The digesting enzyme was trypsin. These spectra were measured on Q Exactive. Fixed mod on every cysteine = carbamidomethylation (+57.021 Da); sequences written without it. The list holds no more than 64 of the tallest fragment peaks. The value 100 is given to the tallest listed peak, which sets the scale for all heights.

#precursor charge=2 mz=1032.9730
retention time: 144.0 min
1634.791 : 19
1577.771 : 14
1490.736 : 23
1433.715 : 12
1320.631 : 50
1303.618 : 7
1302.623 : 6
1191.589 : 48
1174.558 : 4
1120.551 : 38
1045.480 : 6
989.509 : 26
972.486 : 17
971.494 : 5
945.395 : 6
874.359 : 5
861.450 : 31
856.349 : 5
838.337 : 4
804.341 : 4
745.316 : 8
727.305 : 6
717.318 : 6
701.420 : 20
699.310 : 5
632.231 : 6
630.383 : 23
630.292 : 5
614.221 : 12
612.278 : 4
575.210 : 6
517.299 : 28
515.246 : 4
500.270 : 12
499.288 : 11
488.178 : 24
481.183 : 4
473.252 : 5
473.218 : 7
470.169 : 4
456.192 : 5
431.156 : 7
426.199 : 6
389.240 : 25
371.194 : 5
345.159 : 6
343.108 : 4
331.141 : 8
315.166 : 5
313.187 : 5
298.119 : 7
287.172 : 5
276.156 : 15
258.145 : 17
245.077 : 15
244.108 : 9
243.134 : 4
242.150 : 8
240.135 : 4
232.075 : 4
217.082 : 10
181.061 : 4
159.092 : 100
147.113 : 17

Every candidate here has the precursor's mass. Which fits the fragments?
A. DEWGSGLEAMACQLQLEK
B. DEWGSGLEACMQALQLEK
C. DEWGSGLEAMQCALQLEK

DEWGSGLEAMQCALQLEK, option C. Ion types: b and y; matched: 21 for A, 21 for B and 23 for C.

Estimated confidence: secure
Marked peaks:
147.11	y1
159.09	imm. W
217.08	a2
232.08	internal CA
242.15	internal LQ
243.13	internal LE
244.11	internal WG
245.08	b2
258.15	y2-H2O
276.16	y2
313.19	internal ALQ
315.17	internal GSGL
331.14	internal WGS
345.16	internal CAL
371.19	internal QLE
389.24	y3
431.16	b3
470.17	b4-H2O
473.22	internal QCAL
488.18	b4
499.29	y4-H2O
500.27	y4-NH3
517.30	y4
575.21	b5
614.22	b6-H2O
630.38	y5
632.23	b6
701.42	y6
717.32	a7
727.31	b7-H2O
745.32	b7
856.35	b8-H2O
861.45	y7
874.36	b8
945.40	b9
971.49	y8-H2O
972.49	y8-NH3
989.51	y8
1120.55	y9
1174.56	y10-NH3
1191.59	y10
1302.62	y11-H2O
1303.62	y11-H2O M+1
1320.63	y11
1433.72	y12
1490.74	y13
1577.77	y14
1634.79	y15